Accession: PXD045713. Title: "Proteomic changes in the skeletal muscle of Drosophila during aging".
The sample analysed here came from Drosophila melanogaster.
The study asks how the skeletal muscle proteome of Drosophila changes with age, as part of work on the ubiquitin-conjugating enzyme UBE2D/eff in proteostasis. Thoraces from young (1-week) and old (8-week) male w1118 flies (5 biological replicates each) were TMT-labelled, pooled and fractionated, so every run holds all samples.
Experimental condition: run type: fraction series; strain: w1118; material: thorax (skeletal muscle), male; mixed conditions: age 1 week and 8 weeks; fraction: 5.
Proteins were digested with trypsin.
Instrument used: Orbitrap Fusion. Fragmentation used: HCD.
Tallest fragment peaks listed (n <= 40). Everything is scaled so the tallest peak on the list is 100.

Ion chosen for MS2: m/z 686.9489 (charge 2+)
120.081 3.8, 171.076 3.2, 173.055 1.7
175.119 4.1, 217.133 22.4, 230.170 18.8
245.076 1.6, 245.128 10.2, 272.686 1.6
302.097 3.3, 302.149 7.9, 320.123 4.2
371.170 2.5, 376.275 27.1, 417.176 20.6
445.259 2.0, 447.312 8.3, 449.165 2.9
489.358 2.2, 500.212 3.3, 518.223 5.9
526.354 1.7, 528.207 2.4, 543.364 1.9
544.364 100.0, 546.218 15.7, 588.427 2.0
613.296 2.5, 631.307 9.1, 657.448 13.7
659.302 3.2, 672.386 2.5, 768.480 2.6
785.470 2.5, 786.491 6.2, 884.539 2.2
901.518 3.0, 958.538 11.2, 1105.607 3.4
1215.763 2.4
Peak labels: y1 = 376.275, whole tag = 230.170, b4 = 672.386, b5 = 785.470, y2 = 489.358, b6 = 884.539, y3 = 588.427, b2 = 445.259
Candidate: [TMT6plex]-SQINIVLK[TMT6plex]
How sure: 90%
Bonds covered: 5 of 7
Precursor neutral mass: 1371.883 Da